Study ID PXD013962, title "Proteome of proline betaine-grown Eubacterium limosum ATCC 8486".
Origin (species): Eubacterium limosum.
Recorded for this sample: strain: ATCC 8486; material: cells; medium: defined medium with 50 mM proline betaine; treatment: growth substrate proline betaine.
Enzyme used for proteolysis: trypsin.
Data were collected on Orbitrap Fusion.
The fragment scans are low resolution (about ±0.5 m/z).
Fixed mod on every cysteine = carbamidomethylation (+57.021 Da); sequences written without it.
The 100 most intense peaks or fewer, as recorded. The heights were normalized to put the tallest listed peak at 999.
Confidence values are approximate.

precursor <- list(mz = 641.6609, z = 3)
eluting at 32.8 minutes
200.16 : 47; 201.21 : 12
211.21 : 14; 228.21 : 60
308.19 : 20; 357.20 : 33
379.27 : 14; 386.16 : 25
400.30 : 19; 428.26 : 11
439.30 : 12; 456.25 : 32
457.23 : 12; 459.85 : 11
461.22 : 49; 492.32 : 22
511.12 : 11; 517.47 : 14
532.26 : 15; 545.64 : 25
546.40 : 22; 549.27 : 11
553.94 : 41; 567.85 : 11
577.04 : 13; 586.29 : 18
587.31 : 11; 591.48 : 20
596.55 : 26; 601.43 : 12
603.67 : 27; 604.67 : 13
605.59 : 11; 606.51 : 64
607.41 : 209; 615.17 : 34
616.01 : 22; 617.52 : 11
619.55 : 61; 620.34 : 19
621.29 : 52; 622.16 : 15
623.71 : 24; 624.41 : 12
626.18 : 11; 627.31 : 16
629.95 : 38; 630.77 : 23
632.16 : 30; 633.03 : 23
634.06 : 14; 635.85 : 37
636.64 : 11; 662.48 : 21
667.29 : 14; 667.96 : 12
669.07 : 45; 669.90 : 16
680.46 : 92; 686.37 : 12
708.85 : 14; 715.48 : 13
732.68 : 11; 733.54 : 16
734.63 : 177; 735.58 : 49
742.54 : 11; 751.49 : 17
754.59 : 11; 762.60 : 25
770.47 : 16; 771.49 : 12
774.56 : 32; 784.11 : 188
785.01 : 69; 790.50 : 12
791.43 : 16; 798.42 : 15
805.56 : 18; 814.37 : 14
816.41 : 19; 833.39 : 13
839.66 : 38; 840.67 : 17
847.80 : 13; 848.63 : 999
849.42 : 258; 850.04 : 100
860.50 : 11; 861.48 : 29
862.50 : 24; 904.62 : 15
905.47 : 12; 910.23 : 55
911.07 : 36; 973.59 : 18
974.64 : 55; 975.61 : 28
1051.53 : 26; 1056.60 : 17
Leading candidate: NIEVMVFGDGAFKDPVGK
Match probability: 0.99
Other candidates: none
Formula: C87H135N21O26S
Theoretical neutral mass: 1921.9608 Da
Precursor mass error: +0.0 ppm
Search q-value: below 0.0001
Observed mass: 1921.961 Da
Order taken from the database: N1-I2, F7-G10, A11-D14, P15-K18
Fragment assignments: 200.16 -> a2 | 228.21 -> b2 | 357.20 -> b3 | 456.25 -> b4 | 457.23 -> b4 M+1 | 619.55 -> y12^2 | 669.07 -> y13^2 | 734.63 -> y14^2 | 762.60 -> b14^2 | 784.11 -> y15^2 | 848.63 -> y16^2 | 861.48 -> y8